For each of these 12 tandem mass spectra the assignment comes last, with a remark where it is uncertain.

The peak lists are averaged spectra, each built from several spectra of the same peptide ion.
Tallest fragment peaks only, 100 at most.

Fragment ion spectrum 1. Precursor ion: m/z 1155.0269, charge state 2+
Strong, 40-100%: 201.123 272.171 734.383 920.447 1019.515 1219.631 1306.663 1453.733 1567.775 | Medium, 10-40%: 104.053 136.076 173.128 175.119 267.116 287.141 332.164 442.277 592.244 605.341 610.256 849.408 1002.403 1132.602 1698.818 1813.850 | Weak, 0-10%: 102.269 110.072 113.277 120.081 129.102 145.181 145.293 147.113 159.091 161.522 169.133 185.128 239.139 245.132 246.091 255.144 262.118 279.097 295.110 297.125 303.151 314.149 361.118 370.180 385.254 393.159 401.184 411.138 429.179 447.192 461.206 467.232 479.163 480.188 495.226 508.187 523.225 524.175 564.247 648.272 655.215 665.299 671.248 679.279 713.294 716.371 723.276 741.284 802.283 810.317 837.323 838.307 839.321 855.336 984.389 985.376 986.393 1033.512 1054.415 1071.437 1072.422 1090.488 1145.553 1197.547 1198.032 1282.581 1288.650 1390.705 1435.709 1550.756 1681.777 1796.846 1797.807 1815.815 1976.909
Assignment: SLMYDMN(deam)FSSIVADEYGIPR [firm, 99%]
Modified residues: deamidation on N7
Calculated monoisotopic mass: 2308.0392 Da
Stretches of unproven order: S1-L2, M6-N7
Annotated peaks: 175.119: y1; 272.171: y2; 385.254: y3; 442.277: y4; 605.341: y5; 734.383: y6; 849.408: y7; 920.447: y8; 1019.515: y9; 1132.602: y10; 1219.631: y11; 1306.663: y12; 1453.733: y13; 201.123: b2; 332.164: b3; 495.226: b4; 610.256: b5; 255.144: y2-NH3; 716.371: y6-H2O; 1288.650: y12-H2O; 1435.709: y13-H2O; 1550.756: y14-H2O; 1681.777: y15-H2O; 1797.807: y16-NH3; 314.149: b3-H2O; 592.244: b5-H2O; 838.307: b7-H2O; 985.376: b8-H2O; 173.128: a2; 467.232: a4; 245.132: int(LM); 267.116: int(MY-CO); 279.097: int(YD); 295.110: int(MY); 523.225: int(LMYD); 104.053: Imm-M; 120.081: Imm-F; 136.076: Imm-Y; 839.321: b7-H2O isotope; 986.393: b8-H2O isotope

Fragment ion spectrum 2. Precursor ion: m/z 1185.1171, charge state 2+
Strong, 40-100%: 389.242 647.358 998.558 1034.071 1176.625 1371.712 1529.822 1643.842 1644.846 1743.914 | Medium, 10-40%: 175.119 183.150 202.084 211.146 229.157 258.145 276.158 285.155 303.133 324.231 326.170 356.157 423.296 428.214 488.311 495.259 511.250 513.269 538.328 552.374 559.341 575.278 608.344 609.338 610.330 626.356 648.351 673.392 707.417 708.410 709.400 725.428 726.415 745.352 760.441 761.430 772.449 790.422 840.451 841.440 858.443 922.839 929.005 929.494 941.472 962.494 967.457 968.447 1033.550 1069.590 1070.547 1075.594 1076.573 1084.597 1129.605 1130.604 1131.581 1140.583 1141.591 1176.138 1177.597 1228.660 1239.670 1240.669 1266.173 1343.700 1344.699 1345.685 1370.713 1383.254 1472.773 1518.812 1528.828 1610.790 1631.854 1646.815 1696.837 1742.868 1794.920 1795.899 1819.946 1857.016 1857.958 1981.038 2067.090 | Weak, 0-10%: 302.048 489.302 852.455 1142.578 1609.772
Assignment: SNTPILVDGKDVMPEVN(deam)AVLEK [firm, 99%]
Modified residues: deamidation on N17
Calculated monoisotopic mass: 2368.2196 Da
Stretches of unproven order: P4-I5, P14-N17, E21-K22
Annotated peaks: 276.158: y2; 389.242: y3; 488.311: y4; 559.341: y5; 1130.604: y10; 1344.699: y12; 1472.773: y13; 1529.822: y14; 1644.846: y15; 1743.914: y16; 1857.016: y17; 929.005: y17 2+; 2067.090: y19; 1034.071: y19 2+; 1084.597: y20 2+; 1141.591: y21 2+; 202.084: b2; 303.133: b3; 513.269: b5; 626.356: b6; 725.428: b7; 840.451: b8; 1140.583: b11; 1239.670: b12; 1370.713: b13; 941.472: b18 2+; 1981.038: b19; 258.145: y2-H2O; 1075.594: y20-H2O 2+; 495.259: b5-H2O; 608.344: b6-H2O; 609.338: b6-NH3; 707.417: b7-H2O; 708.410: b7-NH3; 790.422: b15-NH3 2+; 1176.138: p-H2O 2+; 1176.625: p-NH3 2+; 183.150: int(PI-CO); 211.146: int(PI); 324.231: int(PIL); 326.170: int(PEV); 423.296: int(PILV); 538.328: int(PILVD); 929.494: y17 2+ isotope; 1240.669: b12 isotope; 1345.685: y12 isotope; 1371.712: b13 isotope

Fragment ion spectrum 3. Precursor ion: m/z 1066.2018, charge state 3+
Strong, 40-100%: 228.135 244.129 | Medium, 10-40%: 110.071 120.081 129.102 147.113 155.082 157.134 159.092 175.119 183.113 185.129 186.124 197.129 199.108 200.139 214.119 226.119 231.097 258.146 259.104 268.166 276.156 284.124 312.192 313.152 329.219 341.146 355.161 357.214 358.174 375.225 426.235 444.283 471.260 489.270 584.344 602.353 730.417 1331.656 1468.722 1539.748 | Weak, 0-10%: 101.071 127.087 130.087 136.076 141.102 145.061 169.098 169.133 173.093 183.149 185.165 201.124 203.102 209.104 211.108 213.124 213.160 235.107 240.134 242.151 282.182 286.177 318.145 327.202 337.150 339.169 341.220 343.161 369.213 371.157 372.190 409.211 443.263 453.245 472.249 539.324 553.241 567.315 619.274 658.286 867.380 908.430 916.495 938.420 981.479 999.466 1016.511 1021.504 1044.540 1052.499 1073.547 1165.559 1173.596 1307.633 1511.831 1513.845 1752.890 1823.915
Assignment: SGVINLGPADSTFLAN(deam)VAHSAEQWQLNVEK [fair, 75%]; else SGVIN(deam)LGPADSTFLANVAHSAEQWQLNVEK [speculative, 25%]
Too few site-determining ions to place the modification firmly.
Annotated peaks for the leading candidate: 147.113: y1; 276.156: y2; 375.225: y3; 489.270: y4; 602.353: y5; 730.417: y6; 916.495: y7; 1044.540: y8; 1173.596: y9; 1331.656: y11; 1468.722: y12; 1539.748: y13; 145.061: b2; 244.129: b3; 357.214: b4; 471.260: b5; 584.344: b6; 129.102: y1-H2O; 130.087: y1-NH3; 258.146: y2-H2O; 472.249: y4-NH3; 226.119: b3-H2O; 453.245: b5-H2O; 567.315: b6-NH3; 329.219: a4; 443.263: a5; 268.166: int(LGP); 284.124: int(PAD); 327.202: int(VIN); 341.146: int(GPAD); 341.220: int(INL); 343.161: int(NVE); 371.157: int(PADS); 619.274: int(PADSTF); 101.071: Imm-Q; 110.071: Imm-H; 120.081: Imm-F; 159.092: Imm-W

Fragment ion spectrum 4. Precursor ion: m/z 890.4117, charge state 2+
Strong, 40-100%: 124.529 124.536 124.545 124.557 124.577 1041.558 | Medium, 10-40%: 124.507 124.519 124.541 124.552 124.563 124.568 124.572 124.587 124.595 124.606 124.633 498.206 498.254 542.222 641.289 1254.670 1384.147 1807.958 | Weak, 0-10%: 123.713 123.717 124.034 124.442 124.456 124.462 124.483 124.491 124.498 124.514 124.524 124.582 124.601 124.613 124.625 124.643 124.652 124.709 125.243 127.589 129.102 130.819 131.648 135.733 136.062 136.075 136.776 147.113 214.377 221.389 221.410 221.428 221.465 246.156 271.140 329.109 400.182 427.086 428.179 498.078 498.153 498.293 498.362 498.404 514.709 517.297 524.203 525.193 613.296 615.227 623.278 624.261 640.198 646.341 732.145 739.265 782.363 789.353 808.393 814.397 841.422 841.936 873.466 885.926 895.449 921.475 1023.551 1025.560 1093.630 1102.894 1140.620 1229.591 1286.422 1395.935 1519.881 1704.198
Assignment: S(ph)DSGVNVPAGGIEQELK [good, 90%]; else SDS(ph)GVNVPAGGIEQELK [speculative, 10%]
Too few site-determining ions to place the modification firmly.
Modified residues: phosphorylation on S1
Calculated monoisotopic mass: 1778.8088 Da
Stretches of unproven order: S1-G4, P8-A9, G10-I12, Q14-L16
Annotated peaks for the leading candidate: 147.113: y1; 517.297: y4; 646.341: y5; 873.466: y8; 1041.558: y10; 1140.620: y11; 1254.670: y12; 427.086: b4; 640.198: b6; 739.265: b7; 129.102: y1-H2O; 1023.551: y10-H2O; 329.109: b4-H3PO4; 428.179: b5-H3PO4; 542.222: b6-H3PO4; 641.289: b7-H3PO4; 841.422: p-H3PO4 2+; 271.140: int(GVN); 841.936: p-H3PO4 2+ isotope

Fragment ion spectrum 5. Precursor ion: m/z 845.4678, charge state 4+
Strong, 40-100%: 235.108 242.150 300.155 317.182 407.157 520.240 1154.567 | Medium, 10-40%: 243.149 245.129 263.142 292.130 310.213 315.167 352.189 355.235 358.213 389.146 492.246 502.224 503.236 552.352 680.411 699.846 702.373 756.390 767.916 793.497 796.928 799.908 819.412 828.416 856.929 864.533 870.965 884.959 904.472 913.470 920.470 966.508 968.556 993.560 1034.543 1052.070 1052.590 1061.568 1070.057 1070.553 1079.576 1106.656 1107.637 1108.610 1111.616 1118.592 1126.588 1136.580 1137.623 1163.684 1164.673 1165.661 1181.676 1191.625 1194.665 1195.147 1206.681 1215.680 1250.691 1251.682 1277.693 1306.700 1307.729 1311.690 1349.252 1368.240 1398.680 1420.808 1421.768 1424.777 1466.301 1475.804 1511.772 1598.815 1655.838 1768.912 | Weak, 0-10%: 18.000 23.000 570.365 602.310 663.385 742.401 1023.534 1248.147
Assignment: SFGDIPLVHGMPFISGIGIEALQNKILTILQG [firm, 99%]
Modified residues: none
Calculated monoisotopic mass: 3377.8421 Da
Stretches of unproven order: S1-F2, P6-H9, P12-F13, I19-E20, Q23-K25, T28-I29, L30-G32
Annotated peaks: 317.182: y3; 235.108: b2; 292.130: b3; 407.157: b4; 520.240: b5; 966.508: b9; 1023.534: b10; 1154.567: b11; 1398.680: b13; 699.846: b13 2+; 1511.772: b14; 756.390: b14 2+; 1598.815: b15; 799.908: b15 2+; 1655.838: b16; 828.416: b16 2+; 1768.912: b17; 884.959: b17 2+; 913.470: b18 2+; 1034.543: b20 2+; 1070.057: b21 2+; 1126.588: b22 2+; 1311.690: b25 2+; 1368.240: b26 2+; 1424.777: b27 2+; 300.155: y3-NH3; 389.146: b4-H2O; 502.224: b5-H2O; 819.412: b16-H2O 2+; 904.472: b18-H2O 2+; 1466.301: b28-H2O 2+; 492.246: a5; 242.150: int(LQ); 243.149: int(NK); 245.129: int(PF); 310.213: int(PLV); 315.167: int(SGIG); 355.235: int(ILQ); 358.213: int(PFI); 1070.553: b21 2+ isotope

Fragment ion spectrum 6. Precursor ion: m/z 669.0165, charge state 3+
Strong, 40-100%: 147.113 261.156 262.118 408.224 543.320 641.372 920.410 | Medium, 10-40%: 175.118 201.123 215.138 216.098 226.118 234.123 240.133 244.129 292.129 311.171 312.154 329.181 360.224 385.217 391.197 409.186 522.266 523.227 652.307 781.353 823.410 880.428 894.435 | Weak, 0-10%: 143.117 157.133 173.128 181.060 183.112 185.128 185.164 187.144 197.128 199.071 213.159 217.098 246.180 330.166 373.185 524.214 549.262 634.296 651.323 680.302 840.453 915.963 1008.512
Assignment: RIDESGFDIRLEVDGGVK [good, 90%]
Modified residues: none
Calculated monoisotopic mass: 2004.0276 Da
Stretches of unproven order: R1-D3, E4-D8, I9-D14
Annotated peaks: 147.113: y1; 246.180: y2; 360.224: y4; 543.320: y10 2+; 385.217: b3; 920.410: b8; 823.410: b14 2+; 880.428: b16 2+; 915.963: y17-H2O 2+; 292.129: int(SGF)

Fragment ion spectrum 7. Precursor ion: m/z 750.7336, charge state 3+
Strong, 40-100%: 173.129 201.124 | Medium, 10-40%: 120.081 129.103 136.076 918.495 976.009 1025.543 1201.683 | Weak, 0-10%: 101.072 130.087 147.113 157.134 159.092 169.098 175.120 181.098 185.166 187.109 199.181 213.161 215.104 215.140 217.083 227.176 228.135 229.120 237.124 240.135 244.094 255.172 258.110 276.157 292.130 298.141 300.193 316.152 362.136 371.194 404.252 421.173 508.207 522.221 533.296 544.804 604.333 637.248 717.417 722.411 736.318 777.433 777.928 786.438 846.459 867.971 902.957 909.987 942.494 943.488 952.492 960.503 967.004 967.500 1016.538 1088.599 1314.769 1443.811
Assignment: SLVDTYQEILKNELAEKEK [firm, 99%]
Modified residues: none
Calculated monoisotopic mass: 2249.1791 Da
Stretches of unproven order: S1-L2
Annotated peaks: 147.113: y1; 276.157: y2; 404.252: y3; 533.296: y4; 604.333: y5; 717.417: y6; 846.459: y7; 960.503: y8; 1088.599: y9; 544.804: y9 2+; 1201.683: y10; 1314.769: y11; 1443.811: y12; 722.411: y12 2+; 786.438: y13 2+; 867.971: y14 2+; 918.495: y15 2+; 976.009: y16 2+; 1025.543: y17 2+; 201.124: b2; 300.193: b3; 129.103: y1-H2O; 130.087: y1-NH3; 942.494: y8-H2O; 777.433: y13-H2O 2+; 777.928: y13-NH3 2+; 909.987: y15-NH3 2+; 967.004: y16-H2O 2+; 967.500: y16-NH3 2+; 1016.538: y17-H2O 2+; 173.129: a2; 185.166: int(LV-CO); 187.109: int(VD-CO); 199.181: int(IL-CO); 213.161: int(LV); 215.104: int(VD); 217.083: int(DT); 227.176: int(IL); 244.094: int(NE); 258.110: int(QE); 292.130: int(YQ); 298.141: int(VDT-H2O); 316.152: int(VDT); 371.194: int(QEI); 421.173: int(YQE); 508.207: int(DTYQ); 522.221: int(TYQE); 101.072: Imm-Q; 136.076: Imm-Y

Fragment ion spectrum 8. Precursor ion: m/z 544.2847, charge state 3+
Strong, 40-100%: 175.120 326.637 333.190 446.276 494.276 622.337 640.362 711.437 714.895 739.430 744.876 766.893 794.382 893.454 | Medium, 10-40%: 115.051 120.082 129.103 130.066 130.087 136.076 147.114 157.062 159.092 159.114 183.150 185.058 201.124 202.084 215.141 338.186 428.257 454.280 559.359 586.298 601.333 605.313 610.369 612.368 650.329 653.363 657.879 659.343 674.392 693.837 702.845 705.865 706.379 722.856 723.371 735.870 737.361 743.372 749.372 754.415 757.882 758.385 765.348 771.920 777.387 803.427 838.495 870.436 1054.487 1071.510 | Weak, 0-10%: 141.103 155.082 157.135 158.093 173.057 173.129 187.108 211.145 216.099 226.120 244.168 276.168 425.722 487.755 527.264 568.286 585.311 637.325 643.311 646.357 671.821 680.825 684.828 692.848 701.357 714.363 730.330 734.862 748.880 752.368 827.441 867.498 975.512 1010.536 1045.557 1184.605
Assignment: SN(deam)NIRIEEDLLGTR [fair, 70%]; else SNN(deam)IRIEEDLLGTR [speculative, 30%]
Too few site-determining ions to place the modification firmly.
Annotated peaks for the leading candidate: 175.120: y1; 276.168: y2; 333.190: y3; 446.276: y4; 559.359: y5; 674.392: y6; 803.427: y7; 1045.557: y9; 601.333: y10 2+; 657.879: y11 2+; 714.895: y12 2+; 586.298: b5; 158.093: y1-NH3; 428.257: y4-H2O; 706.379: y12-NH3 2+; 185.058: b2-H2O; 568.286: b5-H2O; 1054.487: b9-H2O

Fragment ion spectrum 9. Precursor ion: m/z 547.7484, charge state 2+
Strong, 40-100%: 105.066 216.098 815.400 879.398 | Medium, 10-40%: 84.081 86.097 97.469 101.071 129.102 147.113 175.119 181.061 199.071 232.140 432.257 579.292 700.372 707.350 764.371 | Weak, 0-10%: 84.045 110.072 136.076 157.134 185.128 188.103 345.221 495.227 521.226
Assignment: SQN(deam)GGAM(ox)SLGR [firm, 99%]
Modified residues: deamidation on N3 and oxidation on M7
Calculated monoisotopic mass: 1093.4822 Da
Stretches of unproven order: S1-Q2, G5-A6
Annotated peaks: 175.119: y1; 232.140: y2; 345.221: y3; 432.257: y4; 579.292: y5; 707.350: y7; 764.371: y8; 879.398: y9; 216.098: b2; 700.372: y8-CH4SO; 815.400: y9-CH4SO; 495.227: y10-H2O 2+; 199.071: b2-NH3; 188.103: a2; 84.045: Imm-Q-NH3; 86.097: Imm-L/I; 101.071: Imm-Q

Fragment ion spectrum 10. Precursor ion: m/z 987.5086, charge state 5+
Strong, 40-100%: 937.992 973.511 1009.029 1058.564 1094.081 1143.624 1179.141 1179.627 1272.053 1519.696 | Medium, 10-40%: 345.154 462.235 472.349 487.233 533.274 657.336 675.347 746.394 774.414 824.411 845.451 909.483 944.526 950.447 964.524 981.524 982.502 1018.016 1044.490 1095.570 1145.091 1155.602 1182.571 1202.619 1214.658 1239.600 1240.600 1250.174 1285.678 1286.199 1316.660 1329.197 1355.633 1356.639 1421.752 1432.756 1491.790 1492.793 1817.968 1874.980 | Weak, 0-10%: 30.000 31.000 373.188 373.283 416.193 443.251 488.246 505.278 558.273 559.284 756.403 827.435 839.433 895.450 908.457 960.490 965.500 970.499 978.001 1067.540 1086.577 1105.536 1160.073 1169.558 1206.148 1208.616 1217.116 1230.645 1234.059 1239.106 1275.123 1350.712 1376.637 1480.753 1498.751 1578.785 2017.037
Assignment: SLELPAIVGTGSVTSQVKNDDYLILDAVN(deam)NQVYVNPTNEVIDKMR [fair, 70%]; else SLELPAIVGTGSVTSQVKNDDYLILDAVNN(deam)QVYVNPTNEVIDKMR [speculative, 15%]; else SLELPAIVGTGSVTSQVKN(deam)DDYLILDAVNNQVYVNPTNEVIDKMR [speculative, 5%]
Too few site-determining ions to place the modification firmly.
Annotated peaks for the leading candidate: 1105.536: y9; 1202.619: y10; 1316.660: y11; 1578.785: y13; 839.433: y14 2+; 960.490: y16 2+; 1018.016: y17 2+; 1067.540: y18 2+; 1217.116: y21 2+; 443.251: b4; 2017.037: y17-H2O; 1208.616: y21-NH3 2+; 1498.751: b29-H2O 2+; 488.246: int(IDKM)

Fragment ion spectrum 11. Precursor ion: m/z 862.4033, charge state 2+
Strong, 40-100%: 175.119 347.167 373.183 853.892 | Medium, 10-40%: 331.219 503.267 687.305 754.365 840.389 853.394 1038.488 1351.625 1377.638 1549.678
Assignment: RTDAQNTAAYIGN(deam)GDR [good, 90%]
Modified residues: deamidation on N13
Calculated monoisotopic mass: 1722.7921 Da
Stretches of unproven order: R1-D3, A4-N6, T7-N13, G14-D15
Annotated peaks: 175.119: y1; 347.167: y3; 1038.488: y10; 1351.625: y13; 373.183: b3; 1377.638: b13; 1549.678: b15; 840.389: b8-H2O; 853.394: p-H2O 2+; 853.892: p-NH3 2+

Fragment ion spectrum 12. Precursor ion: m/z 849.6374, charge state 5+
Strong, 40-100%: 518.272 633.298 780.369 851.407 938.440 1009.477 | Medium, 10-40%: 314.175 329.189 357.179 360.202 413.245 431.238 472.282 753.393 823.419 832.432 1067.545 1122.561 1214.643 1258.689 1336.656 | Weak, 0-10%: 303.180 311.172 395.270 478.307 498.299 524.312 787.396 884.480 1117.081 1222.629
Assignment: RPIPLIAETGGMN(deam)AMIVDSSALTEQVVIDVLASAFDSAGQR [good, 90%]
Modified residues: deamidation on N13
Calculated monoisotopic mass: 4243.1505 Da
Stretches of unproven order: R1-I28, D29-V30, Q40-R41
Annotated peaks: 303.180: y2; 360.202: y3; 431.238: y4; 518.272: y5; 633.298: y6; 780.369: y7; 851.407: y8; 938.440: y9; 1009.477: y10; 1122.561: y11; 1336.656: y13; 314.175: int(IAE); 357.179: int(EQV); 395.270: int(PLIA); 524.312: int(PLIAE)

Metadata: The specimen is from Escherichia coli. Note that fragmentation was by HCD.